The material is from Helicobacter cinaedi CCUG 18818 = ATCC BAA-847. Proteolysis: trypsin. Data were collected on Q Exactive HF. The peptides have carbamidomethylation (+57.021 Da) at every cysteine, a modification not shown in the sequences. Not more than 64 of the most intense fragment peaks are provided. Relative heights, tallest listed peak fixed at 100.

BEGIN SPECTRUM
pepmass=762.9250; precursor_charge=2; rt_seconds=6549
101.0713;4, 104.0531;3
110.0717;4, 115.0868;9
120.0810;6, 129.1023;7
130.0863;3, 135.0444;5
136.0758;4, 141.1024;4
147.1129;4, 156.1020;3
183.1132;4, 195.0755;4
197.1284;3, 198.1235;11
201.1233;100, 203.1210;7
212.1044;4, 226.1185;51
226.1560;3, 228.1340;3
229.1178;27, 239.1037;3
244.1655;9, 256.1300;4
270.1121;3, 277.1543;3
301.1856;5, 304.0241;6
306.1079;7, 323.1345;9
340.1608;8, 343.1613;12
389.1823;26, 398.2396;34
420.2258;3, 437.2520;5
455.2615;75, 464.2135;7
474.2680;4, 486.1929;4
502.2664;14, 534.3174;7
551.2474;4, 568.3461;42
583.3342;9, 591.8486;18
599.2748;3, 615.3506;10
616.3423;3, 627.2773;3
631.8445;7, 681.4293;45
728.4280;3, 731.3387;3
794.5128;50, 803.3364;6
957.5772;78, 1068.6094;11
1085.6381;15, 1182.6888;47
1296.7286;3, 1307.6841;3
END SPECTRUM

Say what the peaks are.
mz,ion
147.1129,y1 +K
244.1655,y2 +P
301.1856,y3 +G
398.2396,y4 +P
455.2615,y5 +G
568.3461,y6 +I
681.4293,y7 +I
794.5128,y8 +I
957.5772,y9 +Y
1085.6381,y10 +Q
1182.6888,y11 +P
591.8486,y11^2
1296.7286,y12 +N
229.1178,b2 +DI
343.1613,b3 +N
731.3387,b6 +PQY
129.1023,y1-18
130.0863,y1-17
226.1560,y2-18
1068.6094,y10-17
583.3342,y11-17^2
551.2474,b5-17
201.1233,a2
198.1235,int. PQ-28
212.1044,int. NP
226.1185,int. PQ
228.1340,int. IN
277.1543,int. YI
340.1608,int. NPQ
389.1823,int. PQY
502.2664,int. PQYI
615.3506,int. PQYII
101.0713,imm. Q
136.0758,imm. Y

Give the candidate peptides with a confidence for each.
{"DINPQYIIIGPGPK": "firm"}

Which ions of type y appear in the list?
y1, y2, y3, y4, y5, y6, y7, y8, y9, y10, y11 and y12.

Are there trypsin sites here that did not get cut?
No.

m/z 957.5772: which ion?
At m/z 957.5772: y9, corresponding to the last 9 residues (YIIIGPGPK), charge 1+.